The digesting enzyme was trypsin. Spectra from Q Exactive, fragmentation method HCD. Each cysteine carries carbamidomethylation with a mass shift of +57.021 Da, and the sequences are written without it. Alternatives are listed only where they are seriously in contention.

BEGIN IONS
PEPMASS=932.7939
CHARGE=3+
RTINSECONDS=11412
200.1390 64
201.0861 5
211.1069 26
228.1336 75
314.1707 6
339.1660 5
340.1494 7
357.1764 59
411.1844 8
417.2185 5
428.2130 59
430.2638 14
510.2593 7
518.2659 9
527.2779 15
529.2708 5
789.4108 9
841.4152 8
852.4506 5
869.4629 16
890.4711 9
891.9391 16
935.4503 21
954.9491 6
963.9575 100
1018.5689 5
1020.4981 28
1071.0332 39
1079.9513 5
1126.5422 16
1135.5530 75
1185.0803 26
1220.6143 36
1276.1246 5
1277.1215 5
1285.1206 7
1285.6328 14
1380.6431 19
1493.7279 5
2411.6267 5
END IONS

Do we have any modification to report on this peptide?
No, nothing to report.

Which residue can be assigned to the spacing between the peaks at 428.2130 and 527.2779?
Observed 99.0649, residue mass 99.0684, matched to valine (V).

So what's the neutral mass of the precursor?
Neutral mass = 3 × (m/z − 1.00728) = 2795.360 Da.

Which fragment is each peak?
417.2185 y(3) +QNR; 518.2659 y(4) +T; 789.4108 y(7) +GTL; 890.4711 y(8) +T; 1018.5689 y(9) +K; 1220.6143 y(11) +SD; 1380.6431 y(12) +C; 1493.7279 y(13) +I; 841.4152 y(15)²⁺ +ST; 891.9391 y(16)²⁺ +T; 935.4503 y(17)²⁺ +S; 963.9575 y(18)²⁺ +G; 1020.4981 y(19)²⁺ +L; 1071.0332 y(20)²⁺ +T; 1135.5530 y(21)²⁺ +E; 1185.0803 y(22)²⁺ +V; 1285.1206 y(24)²⁺ +EA; 228.1336 b(2) +NL; 357.1764 b(3) +E; 428.2130 b(4) +A; 527.2779 b(5) +V; 954.9491 y(18)-H2O²⁺; 1126.5422 y(21)-H2O²⁺; 1276.1246 y(24)-H2O²⁺; 211.1069 b(2)-NH3; 339.1660 b(3)-H2O; 340.1494 b(3)-NH3; 411.1844 b(4)-NH3; 510.2593 b(5)-NH3; 852.4506 b(8)-H2O; 1285.6328 b(13)-H2O; 200.1390 a(2); 201.0861 internal EA; 314.1707 internal LEA

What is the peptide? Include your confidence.
NLEAVETLGSTSTICSDKTGTLTQNR
How sure: firm

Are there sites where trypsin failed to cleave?
The sequence shows 1: after K18.

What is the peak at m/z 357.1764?
Peak at m/z 357.1764, assigned b(3): the first 3 residues (NLE), charge 1+.

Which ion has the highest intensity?
m/z 963.9575 = y(18)²⁺; the last 18 residues (GSTSTICSDKTGTLTQNR), charge 2+.

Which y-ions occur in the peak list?
y3, y4, y7, y8, y9, y11, y12, y13, y15, y16, y17, y18, y19, y20, y21, y22 and y24.